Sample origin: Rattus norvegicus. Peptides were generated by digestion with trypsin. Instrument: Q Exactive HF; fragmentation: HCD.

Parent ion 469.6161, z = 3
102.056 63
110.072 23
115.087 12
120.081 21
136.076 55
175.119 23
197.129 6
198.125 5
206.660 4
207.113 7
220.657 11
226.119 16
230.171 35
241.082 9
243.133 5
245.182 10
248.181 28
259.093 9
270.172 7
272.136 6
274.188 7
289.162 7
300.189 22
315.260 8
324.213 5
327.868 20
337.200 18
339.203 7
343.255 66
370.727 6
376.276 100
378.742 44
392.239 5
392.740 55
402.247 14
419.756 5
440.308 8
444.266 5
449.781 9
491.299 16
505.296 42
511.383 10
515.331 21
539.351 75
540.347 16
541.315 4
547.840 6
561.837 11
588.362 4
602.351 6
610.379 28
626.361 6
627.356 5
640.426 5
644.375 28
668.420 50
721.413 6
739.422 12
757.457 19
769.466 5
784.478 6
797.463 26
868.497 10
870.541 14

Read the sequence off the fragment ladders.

Precursor neutral mass is 1405.826 Da (m/z 469.6161, charge state 3+).

Reading from the C-terminal end, the y series starts at water plus a proton (19.018):
y1 376.276: +357.258 = K(+229.16)
y3 610.379: +234.103 = possibly A + Y, or F + S, or H + P
y4 739.422: +129.043 = E
Mass difference, last y ion to MH+: 667.41 = a gap that this step does not resolve

b ions: N-terminus first, starting mass one proton (1.007):
b1 343.255: +342.248 = L/I with the terminal +229.16
b2 440.308: +97.053 = P
b4 668.420: +228.112 = possibly D + L/I, or E + V, or M + P
b5 797.463: +129.043 = E
b6 868.497: +71.034 = A
Delta (MH+ - H2O - last b): 520.33 = possibly K(+229.16) + Y

b 868.497 plus y 376.276 differs from the neutral mass plus two protons by 163.07 = Y

So far the sequence reads [TMT6plex]-LP<228.112>EAYK[TMT6plex], with masses in place of the unread parts. Leu and Ile weigh the same, so both are written L.

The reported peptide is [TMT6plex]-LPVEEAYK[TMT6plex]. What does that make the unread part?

228.112: VE, 228.111 by calculation
Its calculated mass is 1405.822 Da, and the precursor gives 1405.826.

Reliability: 99%
Explained peaks: E immonium at 102.056; Y immonium at 136.076; intact tag at 230.171; y2^2+ at 270.172; a1 at 315.260; b1 at 343.255; y1 at 376.276; b2 at 440.308; a3 at 511.383; y3 at 610.379; a4 at 640.426; b4 at 668.420; y4-18 at 721.413; y4 at 739.422; a5 at 769.466; b5 at 797.463; b6 at 868.497